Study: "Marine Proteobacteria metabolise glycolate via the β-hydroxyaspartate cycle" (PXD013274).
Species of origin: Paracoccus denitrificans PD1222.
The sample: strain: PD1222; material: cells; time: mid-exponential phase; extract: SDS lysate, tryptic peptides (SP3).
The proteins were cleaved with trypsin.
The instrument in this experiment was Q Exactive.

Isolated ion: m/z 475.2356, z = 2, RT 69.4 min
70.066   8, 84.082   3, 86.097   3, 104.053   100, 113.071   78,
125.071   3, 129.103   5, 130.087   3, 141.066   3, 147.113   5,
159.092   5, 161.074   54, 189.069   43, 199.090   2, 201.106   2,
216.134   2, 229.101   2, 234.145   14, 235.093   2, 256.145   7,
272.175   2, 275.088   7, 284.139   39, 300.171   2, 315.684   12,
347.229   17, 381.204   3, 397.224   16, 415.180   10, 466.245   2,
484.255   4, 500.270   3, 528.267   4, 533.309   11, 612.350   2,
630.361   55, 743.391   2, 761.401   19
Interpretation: GMMPWISK
Probability: 99%
Next best: none in contention
Mods: none
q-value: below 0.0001
Residues the ladder does not order: G1-M2
Peak labels: 70.066 imm(P); 84.082 imm(K-NH3); 86.097 imm(L/I); 104.053 imm(M); 129.103 y1-H2O; 130.087 y1-NH3; 147.113 y1; 159.092 imm(W); 161.074 a2; 189.069 b2; 201.106 internal-MP-CO; 216.134 y2-H2O; 229.101 internal-MP; 234.145 y2; 256.145 internal-PW-CO; 272.175 internal-WI-CO; 284.139 internal-PW; 300.171 internal-WI; 315.684 y5²⁺; 347.229 y3; 381.204 y6²⁺; 397.224 internal-PWI; 415.180 internal-MPW; 484.255 internal-PWIS; 528.267 internal-MPWI; 533.309 y4; 612.350 y5-H2O; 630.361 y5; 743.391 y6-H2O; 761.401 y6